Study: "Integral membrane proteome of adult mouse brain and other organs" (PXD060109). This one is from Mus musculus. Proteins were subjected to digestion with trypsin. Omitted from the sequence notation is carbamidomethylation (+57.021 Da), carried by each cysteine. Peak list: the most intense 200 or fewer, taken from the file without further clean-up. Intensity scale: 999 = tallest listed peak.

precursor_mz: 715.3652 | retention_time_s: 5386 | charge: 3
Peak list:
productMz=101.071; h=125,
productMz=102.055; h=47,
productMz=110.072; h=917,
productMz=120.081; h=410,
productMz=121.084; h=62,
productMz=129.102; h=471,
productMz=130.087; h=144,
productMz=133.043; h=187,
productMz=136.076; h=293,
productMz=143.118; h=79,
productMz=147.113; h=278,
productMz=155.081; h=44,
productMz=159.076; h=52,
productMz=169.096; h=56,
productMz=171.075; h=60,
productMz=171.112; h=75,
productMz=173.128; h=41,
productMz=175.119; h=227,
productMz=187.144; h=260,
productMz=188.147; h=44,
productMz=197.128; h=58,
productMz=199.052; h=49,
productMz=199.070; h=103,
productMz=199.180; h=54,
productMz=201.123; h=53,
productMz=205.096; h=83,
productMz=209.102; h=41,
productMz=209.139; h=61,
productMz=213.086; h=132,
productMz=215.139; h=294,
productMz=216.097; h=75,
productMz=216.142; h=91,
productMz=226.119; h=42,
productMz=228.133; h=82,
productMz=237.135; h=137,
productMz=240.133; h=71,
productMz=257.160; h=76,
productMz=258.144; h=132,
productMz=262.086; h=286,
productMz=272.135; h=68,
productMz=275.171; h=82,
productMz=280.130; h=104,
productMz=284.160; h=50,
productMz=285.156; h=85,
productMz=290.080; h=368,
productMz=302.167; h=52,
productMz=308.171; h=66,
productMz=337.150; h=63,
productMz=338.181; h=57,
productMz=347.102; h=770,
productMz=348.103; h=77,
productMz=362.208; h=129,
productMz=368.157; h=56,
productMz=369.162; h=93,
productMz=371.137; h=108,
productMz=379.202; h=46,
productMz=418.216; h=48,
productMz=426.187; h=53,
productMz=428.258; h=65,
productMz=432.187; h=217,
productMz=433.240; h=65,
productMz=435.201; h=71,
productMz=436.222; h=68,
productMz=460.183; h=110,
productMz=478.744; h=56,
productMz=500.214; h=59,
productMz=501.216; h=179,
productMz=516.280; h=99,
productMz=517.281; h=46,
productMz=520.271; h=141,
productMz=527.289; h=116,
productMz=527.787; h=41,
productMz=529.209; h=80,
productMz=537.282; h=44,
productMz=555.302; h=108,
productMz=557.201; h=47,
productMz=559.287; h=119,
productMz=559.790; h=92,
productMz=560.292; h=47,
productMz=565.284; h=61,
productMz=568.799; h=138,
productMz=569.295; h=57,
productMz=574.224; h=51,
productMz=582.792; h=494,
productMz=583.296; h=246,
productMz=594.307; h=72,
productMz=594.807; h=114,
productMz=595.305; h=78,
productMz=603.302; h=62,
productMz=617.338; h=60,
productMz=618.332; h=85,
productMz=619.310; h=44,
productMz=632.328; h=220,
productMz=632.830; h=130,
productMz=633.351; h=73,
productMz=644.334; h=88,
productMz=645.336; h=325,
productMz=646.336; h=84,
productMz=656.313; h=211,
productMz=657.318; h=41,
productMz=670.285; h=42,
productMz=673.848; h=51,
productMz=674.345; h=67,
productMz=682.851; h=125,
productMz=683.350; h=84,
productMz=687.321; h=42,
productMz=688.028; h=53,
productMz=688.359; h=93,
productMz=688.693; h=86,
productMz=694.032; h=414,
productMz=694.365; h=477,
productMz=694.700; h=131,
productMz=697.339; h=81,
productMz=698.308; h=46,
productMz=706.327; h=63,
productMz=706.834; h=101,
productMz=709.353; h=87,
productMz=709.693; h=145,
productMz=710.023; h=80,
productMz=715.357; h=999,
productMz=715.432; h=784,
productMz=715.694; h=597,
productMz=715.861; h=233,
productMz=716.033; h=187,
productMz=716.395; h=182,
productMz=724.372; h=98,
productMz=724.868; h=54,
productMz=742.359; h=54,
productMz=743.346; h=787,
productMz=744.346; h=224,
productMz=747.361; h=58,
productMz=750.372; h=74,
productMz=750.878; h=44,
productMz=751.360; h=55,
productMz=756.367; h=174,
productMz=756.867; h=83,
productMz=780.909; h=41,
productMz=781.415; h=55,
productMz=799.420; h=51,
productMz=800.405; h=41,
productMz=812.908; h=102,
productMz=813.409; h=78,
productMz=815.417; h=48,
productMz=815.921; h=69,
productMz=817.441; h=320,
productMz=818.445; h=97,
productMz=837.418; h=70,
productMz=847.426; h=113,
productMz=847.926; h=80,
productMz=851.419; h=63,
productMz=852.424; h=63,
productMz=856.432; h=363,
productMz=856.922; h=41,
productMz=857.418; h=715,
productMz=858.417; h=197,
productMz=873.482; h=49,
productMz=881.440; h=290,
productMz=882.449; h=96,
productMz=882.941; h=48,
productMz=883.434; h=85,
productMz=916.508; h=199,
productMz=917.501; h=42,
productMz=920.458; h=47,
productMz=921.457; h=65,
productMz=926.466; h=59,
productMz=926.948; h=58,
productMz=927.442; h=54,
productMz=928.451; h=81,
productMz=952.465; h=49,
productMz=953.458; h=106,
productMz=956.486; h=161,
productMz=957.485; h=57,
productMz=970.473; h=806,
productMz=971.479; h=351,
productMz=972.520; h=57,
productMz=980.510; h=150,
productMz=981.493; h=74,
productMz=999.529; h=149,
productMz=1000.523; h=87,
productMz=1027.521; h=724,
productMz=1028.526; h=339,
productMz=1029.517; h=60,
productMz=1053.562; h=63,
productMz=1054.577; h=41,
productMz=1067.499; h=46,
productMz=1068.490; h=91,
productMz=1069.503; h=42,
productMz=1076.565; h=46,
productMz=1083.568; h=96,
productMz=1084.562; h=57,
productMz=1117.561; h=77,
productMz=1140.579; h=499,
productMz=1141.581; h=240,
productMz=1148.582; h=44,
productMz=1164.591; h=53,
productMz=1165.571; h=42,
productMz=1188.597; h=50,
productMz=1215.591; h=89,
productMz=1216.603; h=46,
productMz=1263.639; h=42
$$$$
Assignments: 101.071 immonium Q; 110.072 immonium H; 129.102 y1-H2O; 130.087 y1-NH3; 136.076 immonium Y; 143.118 internal VA-CO; 147.113 y1; 159.076 internal SA; 171.112 internal VA; 173.128 internal VT-CO; 201.123 internal VT; 209.102 internal AH; 209.139 internal HV-CO; 213.086 internal PD; 216.097 internal SQ; 237.135 internal HV; 257.160 y2-H2O; 258.144 y2-NH3; 272.135 b2; 275.171 y2; 308.171 y6-H2O²⁺; 362.208 y3; 433.240 y4; 435.201 b3; 478.744 b8²⁺; 520.271 y5; 527.289 y10-CH4SO²⁺; 527.787 y10-CH4SO²⁺ 13C; 559.287 y10²⁺; 559.790 y10²⁺ 13C; 560.292 y10²⁺ 13C2; 582.792 b10²⁺; 583.296 b10²⁺ 13C; 594.807 y11²⁺; 595.305 y11²⁺ 13C; 617.338 a5; 632.328 b11²⁺; 632.830 b11²⁺ 13C; 633.351 y6; 644.334 y12²⁺; 645.336 b5; 646.336 b5 13C; 673.848 b12-H2O²⁺; 674.345 b12-NH3²⁺; 682.851 b12²⁺; 683.350 b12²⁺ 13C; 694.032 p-CH4SO³⁺; 694.365 p-CH4SO³⁺ 13C; 694.700 p-CH4SO³⁺ 13C2; 709.353 p-H2O³⁺; 709.693 p-NH3³⁺; 710.023 p-NH3³⁺ 13C; 716.395 y7-CH4SO; 724.372 b6-H2O; 747.361 b13-H2O²⁺; 750.372 y14²⁺; 750.878 y14²⁺ 13C; 756.367 b13²⁺; 756.867 b13²⁺ 13C; 812.908 b14²⁺; 813.409 b14²⁺ 13C; 817.441 y8-CH4SO; 818.445 y8-CH4SO 13C; 847.426 b15-H2O²⁺; 847.926 b15-H2O²⁺ 13C; 856.432 b15²⁺; 857.418 b7; 858.417 b7 13C; 881.440 y8; 882.449 y8 13C; 883.434 b16-NH3²⁺; 916.508 y9-CH4SO; 926.466 b17-H2O²⁺; 926.948 b17-NH3²⁺; 927.442 b17-NH3²⁺ 13C; 928.451 y17-NH3²⁺; 956.486 b8; 957.485 b8 13C; 980.510 y9; 999.529 a9; 1027.521 b9; 1028.526 b9 13C; 1053.562 y10-CH4SO; 1117.561 y10; 1164.591 b10; 1188.597 y11; 1263.639 b11
Plausible peptides: {"RDYPLPDVAHVTM(ox)LSASQK": 0.99}
Calculated mass: 2143.0732 Da; Explained intensity: 47%; From protein: Cytochrome c oxidase subunit 4 isoform 1, mitochondrial (Cox4i1, P19783); Position in protein: 42-60; Taxon: Mus musculus; Precursor neutral mass: 2143.074 Da
Further peaks fit a co-eluting peptide: CEGINISGNFYR/2 at m/z 715.33, with 175.119 y1; 290.080 b2; 338.181 y2; 347.102 b3; 460.183 b4; 656.313 y5; 743.346 y6; 970.473 y8; 1140.579 y10